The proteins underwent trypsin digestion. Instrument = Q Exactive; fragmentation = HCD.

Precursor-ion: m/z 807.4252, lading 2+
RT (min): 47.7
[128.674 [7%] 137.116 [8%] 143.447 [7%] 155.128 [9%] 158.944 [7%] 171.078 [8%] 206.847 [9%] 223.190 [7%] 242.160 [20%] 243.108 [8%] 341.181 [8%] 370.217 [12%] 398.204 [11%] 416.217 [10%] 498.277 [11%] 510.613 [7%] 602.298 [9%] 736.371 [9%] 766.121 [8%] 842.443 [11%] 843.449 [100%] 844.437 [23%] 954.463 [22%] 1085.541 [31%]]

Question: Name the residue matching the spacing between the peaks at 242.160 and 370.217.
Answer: It works out to 128.057, which fits glutamine (Q) (residue mass 128.059).

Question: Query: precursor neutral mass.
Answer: Using (m/z − 1.00728) × 2, the mass is 1612.836 Da.

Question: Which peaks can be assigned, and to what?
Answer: 155.128 = y(1) +K[Label:13C(6)15N(2)], 242.160 = y(2) +S, 370.217 = y(3) +Q, 498.277 = y(4) +Q, 843.449 = y(7) +PTF, 1085.541 = y(9) +NQ, 416.217 = b(5), 137.116 = y(1)-H2O, 341.181 = b(4)-H2O, 398.204 = b(5)-H2O, 243.108 = internal NQ, 602.298 = internal PTFQQ

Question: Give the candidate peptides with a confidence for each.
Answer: LGTSGLNQPTFQQSK[Label:13C(6)15N(2)] (near certain, 99%)

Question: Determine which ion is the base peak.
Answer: m/z 843.449, ion y(7), the last 7 residues (PTFQQSK), charge 1+.

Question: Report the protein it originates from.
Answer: CCR4-NOT transcription complex subunit 1 (CNOT1, A5YKK6), residues 809 to 823.

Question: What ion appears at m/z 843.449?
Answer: m/z 843.449 is assigned as y(7), that is, the last 7 residues (PTFQQSK), charge 1+.

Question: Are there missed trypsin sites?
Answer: No, none.